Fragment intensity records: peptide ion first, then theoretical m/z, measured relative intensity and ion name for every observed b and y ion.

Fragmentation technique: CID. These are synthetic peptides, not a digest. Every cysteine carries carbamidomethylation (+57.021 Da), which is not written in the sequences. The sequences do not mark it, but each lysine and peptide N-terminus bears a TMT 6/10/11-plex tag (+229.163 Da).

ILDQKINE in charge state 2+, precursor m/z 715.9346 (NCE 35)
343.254 18 b(1)
456.338 11 b(2)
528.845 19 b(5)^2
571.365 100 b(3)
585.387 40 b(6)^2
642.408 52 b(7)^2
699.424 5 b(4)
732.445 5 y(4)
860.504 65 y(5)
975.531 16 y(6)
1056.682 2 b(5)
1088.615 26 y(7)
1169.766 2 b(6)

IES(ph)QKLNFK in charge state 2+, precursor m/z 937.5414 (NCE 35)
343.254 32 b(1)
376.276 67 y(1)
472.297 100 b(2)
523.344 53 y(2)
554.368 4 y(5)^2
618.397 15 y(6)^2
619.352 21 b(6)^2
637.387 68 y(3)
639.295 14 b(3)
676.373 2 b(7)^2
701.897 33 y(7)^2
749.907 46 b(8)^2
750.471 100 y(4)
766.418 7 y(8)^2
1107.729 34 y(5)
1124.612 26 b(5)
1235.788 91 y(6)
1237.696 67 b(6)
1351.739 12 b(7)
1402.786 26 y(7)
1498.807 26 b(8)
1531.829 5 y(8)

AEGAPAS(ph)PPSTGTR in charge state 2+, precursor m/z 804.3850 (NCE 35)
301.207 2 b(1)
358.190 1 y(7)^2
430.250 5 b(2)
487.271 4 b(3)
521.268 1 y(5)
558.308 22 b(4)
561.253 1 y(11)^2
589.764 1 y(12)^2
618.321 2 y(6)
655.361 1 b(5)
715.373 100 y(7)
726.398 5 b(6)
882.372 2 y(8)
893.397 1 b(7)
953.409 2 y(9)
1050.462 6 y(10)
1178.520 2 y(12)
1433.651 1 b(13)